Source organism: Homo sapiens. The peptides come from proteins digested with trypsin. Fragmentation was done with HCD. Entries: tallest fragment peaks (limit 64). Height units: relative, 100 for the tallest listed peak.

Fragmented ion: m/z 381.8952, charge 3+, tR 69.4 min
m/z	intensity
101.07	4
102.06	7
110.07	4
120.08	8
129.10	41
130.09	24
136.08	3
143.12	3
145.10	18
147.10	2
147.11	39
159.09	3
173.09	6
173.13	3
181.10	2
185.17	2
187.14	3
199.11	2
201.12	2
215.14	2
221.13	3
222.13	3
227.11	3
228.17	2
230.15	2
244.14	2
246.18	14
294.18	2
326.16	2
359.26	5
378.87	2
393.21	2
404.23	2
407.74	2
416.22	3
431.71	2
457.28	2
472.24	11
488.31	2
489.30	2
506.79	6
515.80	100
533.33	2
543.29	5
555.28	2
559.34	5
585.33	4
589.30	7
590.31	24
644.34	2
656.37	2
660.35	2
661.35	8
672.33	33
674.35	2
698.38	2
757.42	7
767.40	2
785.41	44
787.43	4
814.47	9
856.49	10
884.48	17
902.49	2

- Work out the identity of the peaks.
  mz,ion
147.11,y1 +K
246.18,y2 +V
359.26,y3 +L
488.31,y4 +E
559.34,y5 +A
515.80,y9²⁺
201.12,b2 +IS
585.33,b5 +RLD
656.37,b6 +A
785.41,b7 +E
393.21,b7²⁺
129.10,y1-H2O
130.09,y1-NH3
228.17,y2-H2O
506.79,y9-H2O²⁺
767.40,b7-H2O
173.13,a2
757.42,a7
244.14,internal-SR
102.06,E immonium

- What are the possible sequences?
  ISRLDAELVK
Confidence: firm, 99%

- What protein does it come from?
  Charged multivesicular body protein 5 (CHMP5, Q9NZZ3), residues 35 to 44.

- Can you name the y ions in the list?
  y1, y2, y3, y4, y5 and y9.

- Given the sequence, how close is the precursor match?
  The mass error is -1.9 ppm, as the calculated m/z is 381.8959.